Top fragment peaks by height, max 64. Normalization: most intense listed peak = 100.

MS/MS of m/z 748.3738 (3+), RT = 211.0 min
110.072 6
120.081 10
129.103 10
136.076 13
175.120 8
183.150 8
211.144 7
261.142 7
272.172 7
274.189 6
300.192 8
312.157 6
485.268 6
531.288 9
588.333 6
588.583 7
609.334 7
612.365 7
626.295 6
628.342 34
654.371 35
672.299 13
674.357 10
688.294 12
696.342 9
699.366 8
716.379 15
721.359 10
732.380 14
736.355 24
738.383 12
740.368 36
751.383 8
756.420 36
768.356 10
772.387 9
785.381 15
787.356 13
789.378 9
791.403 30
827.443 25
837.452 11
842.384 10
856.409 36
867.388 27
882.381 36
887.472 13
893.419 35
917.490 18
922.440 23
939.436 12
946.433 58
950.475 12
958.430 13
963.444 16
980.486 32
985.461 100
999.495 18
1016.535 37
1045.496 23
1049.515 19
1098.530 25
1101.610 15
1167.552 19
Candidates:
1) RQEEEIAELEEGLEAAAVEK, very likely
Molecular formula: C94H155N25O38 | Explained intensity: 27% | Measured neutral mass: 2242.100 Da | Residues the ladder does not order: Q2-E5, G12-E14, A15-K20
Peak assignments: 129.10 -> y1-H2O, 588.33 -> y6, 672.30 -> b5, 696.34 -> y19³⁺, 699.37 -> y7-H2O, 721.36 -> y14-NH3²⁺, 768.36 -> b6-NH3, 785.38 -> b6, 856.41 -> b7, 887.47 -> y9, 985.46 -> b8, 999.50 -> y10-NH3, 1016.54 -> y10, 1098.53 -> b9

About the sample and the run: Species in the dataset: Homo sapiens and Toxoplasma gondii RH. Sample details: strain: RH AP2XII-1 mAID / AP2XI-2 mAID; material: infected human foreskin fibroblast cells; genotype: AP2XII-1 and AP2XI-2 conditional double knockdown (auxin-inducible degron); treatment: indole-3-acetic acid (AP2 depletion); time: 48 h; medium: DMEM with 10% fetal bovine serum. Proteins were proteolysed with trypsin. Source instrument: Q Exactive HF.